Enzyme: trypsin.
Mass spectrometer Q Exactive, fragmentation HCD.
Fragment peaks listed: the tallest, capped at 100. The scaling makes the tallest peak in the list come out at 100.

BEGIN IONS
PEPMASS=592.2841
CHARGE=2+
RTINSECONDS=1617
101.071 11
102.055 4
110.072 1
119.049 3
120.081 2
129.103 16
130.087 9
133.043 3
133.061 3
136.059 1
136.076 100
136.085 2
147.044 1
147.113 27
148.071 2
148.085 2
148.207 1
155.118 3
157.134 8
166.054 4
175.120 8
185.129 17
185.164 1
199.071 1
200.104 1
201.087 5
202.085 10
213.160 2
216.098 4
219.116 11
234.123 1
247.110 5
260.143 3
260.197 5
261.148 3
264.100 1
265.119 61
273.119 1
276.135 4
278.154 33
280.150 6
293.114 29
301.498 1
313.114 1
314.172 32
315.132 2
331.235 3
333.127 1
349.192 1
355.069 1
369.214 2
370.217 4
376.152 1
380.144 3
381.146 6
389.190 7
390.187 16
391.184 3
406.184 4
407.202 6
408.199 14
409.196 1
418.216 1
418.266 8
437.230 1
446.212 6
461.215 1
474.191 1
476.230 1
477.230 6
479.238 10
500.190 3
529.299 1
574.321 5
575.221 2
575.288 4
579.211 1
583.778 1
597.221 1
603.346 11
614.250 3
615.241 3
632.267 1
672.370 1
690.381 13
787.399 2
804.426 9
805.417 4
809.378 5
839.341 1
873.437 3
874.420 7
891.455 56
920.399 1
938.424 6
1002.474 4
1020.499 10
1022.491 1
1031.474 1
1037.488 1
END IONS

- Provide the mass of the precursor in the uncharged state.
  Result 1182.554 Da; calc: (m/z − 1.00728) × 2.

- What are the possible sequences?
  * YESNSGQSAIK 0.99

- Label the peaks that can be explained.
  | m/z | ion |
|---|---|
| 147.113 | y1 |
| 260.197 | y2 |
| 331.235 | y3 |
| 418.266 | y4 |
| 603.346 | y6 |
| 690.381 | y7 |
| 804.426 | y8 |
| 891.455 | y9 |
| 1020.499 | y10 |
| 293.114 | b2 |
| 380.144 | b3 |
| 129.103 | y1-H2O |
| 130.087 | y1-NH3 |
| 529.299 | y5-NH3 |
| 672.370 | y7-H2O |
| 787.399 | y8-NH3 |
| 873.437 | y9-H2O |
| 874.420 | y9-NH3 |
| 437.230 | y9-H2O^2+ |
| 265.119 | a2 |
| 157.134 | internal-AI-CO |
| 185.129 | internal-AI |
| 216.098 | internal-QS |
| 273.119 | internal-SGQ |
| 101.071 | imm. Q |
| 102.055 | imm. E |
| 136.076 | imm. Y |